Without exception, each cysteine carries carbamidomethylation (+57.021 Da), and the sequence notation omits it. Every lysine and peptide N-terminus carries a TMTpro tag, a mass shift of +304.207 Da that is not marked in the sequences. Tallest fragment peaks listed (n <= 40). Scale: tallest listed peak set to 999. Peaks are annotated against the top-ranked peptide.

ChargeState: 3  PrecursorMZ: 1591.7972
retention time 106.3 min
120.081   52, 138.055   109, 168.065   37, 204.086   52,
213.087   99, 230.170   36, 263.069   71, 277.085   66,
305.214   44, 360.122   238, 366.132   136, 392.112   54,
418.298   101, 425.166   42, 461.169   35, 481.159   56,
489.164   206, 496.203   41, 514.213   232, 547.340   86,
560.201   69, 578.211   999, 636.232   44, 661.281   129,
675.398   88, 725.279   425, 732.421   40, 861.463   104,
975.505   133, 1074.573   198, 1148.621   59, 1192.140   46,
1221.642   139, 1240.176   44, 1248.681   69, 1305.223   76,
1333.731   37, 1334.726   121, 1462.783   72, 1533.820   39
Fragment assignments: 120.081 (immonium F) | 213.087 (int(PD)) | 263.069 (int(DM(ox))) | 277.085 (int(M(ox)E)) | 305.214 (whole tag) | 360.122 (int(PDM(ox))) | 366.132 (y3) | 392.112 (int(DM(ox)E)) | 418.298 (b1) | 481.159 (y4) | 489.164 (int(PDM(ox)E)) | 514.213 (y5-64) | 547.340 (b2) | 560.201 (y5-18) | 578.211 (y5) | 661.281 (y6-64) | 675.398 (b3) | 725.279 (y6) | 732.421 (b4) | 861.463 (b5) | 975.505 (b6) | 1074.573 (b7) | 1148.621 (b15(2+)) | 1192.140 (b16(2+)) | 1221.642 (b8) | 1240.176 (b17-17(2+)) | 1248.681 (b17(2+)) | 1305.223 (b18(2+)) | 1333.731 (b19(2+)) | 1334.726 (b9) | 1462.783 (b10) | 1533.820 (b11)
Leading candidate: LEQGENVFLQATDKNSLLGM(ox)EGANSIFSGFLLFPDM(ox)EA (confident, 99%)
Precursor error: -3.2 ppm
Matched intensity: 92%
Bond coverage: 20 of 37
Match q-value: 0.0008
Organism: Homo sapiens

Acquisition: The sample was sourced from Homo sapiens. For digestion, trypsin was used. Mass spectrometer: Orbitrap Exploris 480. Fragmentation method: HCD.